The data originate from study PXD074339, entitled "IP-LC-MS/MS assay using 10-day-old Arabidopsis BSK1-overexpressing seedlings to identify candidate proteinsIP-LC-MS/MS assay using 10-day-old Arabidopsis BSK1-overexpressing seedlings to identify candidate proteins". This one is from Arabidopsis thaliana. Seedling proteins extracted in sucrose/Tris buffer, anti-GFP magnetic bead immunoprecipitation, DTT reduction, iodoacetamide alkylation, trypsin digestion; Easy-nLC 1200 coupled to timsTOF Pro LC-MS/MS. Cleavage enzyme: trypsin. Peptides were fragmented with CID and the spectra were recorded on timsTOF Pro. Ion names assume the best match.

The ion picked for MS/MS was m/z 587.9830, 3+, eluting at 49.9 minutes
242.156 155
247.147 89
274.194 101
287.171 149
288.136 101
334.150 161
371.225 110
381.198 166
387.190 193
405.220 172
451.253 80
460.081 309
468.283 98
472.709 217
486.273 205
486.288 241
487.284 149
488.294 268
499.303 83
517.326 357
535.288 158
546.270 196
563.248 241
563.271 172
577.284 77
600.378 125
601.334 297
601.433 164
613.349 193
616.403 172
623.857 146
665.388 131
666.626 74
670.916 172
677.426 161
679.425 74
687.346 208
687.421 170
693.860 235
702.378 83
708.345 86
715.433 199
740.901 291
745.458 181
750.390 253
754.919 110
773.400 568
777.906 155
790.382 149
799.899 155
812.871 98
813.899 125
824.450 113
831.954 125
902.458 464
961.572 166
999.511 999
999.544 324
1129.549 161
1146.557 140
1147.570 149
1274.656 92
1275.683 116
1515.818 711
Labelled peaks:
| m/z | ion |
|---|---|
| 274.194 | y2 |
| 486.273 | y4 |
| 773.400 | y6 |
| 902.458 | y7 |
| 999.511 | y8 |
| 1146.557 | y9 |
| 1274.656 | y10 |
| 1515.818 | y12 |
| 831.954 | y13^2 |
| 247.147 | b2 |
| 488.294 | b4 |
| 1129.549 | y9-17 |
| 745.458 | b6-18 |
| 1147.570 | y9 13C |
Sequence: VFLQKFPEWTPDVR (probable, 90%)
Modifications: none | Molecular formula: C85H124N20O21 | Intensity explained: 34% | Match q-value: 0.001 | Order taken from the database: L3-Q4, W9-T10, P11-D12, V13-R14